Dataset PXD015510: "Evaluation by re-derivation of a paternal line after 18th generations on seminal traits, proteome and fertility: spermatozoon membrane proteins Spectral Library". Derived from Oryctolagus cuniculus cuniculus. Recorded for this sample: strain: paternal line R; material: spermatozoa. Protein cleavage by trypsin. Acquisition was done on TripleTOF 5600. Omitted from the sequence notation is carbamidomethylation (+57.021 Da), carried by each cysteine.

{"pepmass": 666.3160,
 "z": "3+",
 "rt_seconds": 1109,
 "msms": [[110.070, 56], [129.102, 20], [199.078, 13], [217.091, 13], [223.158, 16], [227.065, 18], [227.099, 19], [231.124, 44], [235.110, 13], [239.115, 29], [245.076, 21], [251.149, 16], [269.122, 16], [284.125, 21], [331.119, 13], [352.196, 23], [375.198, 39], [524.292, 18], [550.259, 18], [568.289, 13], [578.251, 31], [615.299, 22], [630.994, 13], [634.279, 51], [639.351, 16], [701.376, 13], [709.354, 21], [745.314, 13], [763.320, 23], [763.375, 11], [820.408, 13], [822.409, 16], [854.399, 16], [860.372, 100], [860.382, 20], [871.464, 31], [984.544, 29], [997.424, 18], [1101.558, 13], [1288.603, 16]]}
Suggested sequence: EDITHIYKHPEGSDAER
Probability correct: 0.99
Runners-up: n/a
PTMs: none
Molecular formula: C85H129N25O31
Error: -1.2 ppm
Matched intensity: 57%
Bonds covered: 8 of 16
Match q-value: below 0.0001
Source protein: Protein-glutamine gamma-glutamyltransferase K (TGM1, P22758)
Residues: 558-574
Fragment ions: immonium H 110.07 | b(2)-H2O 227.07 | int(TH) 239.12 | b(2) 245.08 | int(HI) 251.15 | int(PEG) 284.13 | int(ITH) 352.20 | y(3) 375.20 | b(5)-H2O 578.25 | y(6) 634.28 | b(6) 709.35 | y(7)-H2O 745.31 | y(7) 763.32 | y(14) 2+ 820.41 | b(7)-H2O 854.40 | y(8) 860.37 | y(9) 997.42 | y(11) 1288.60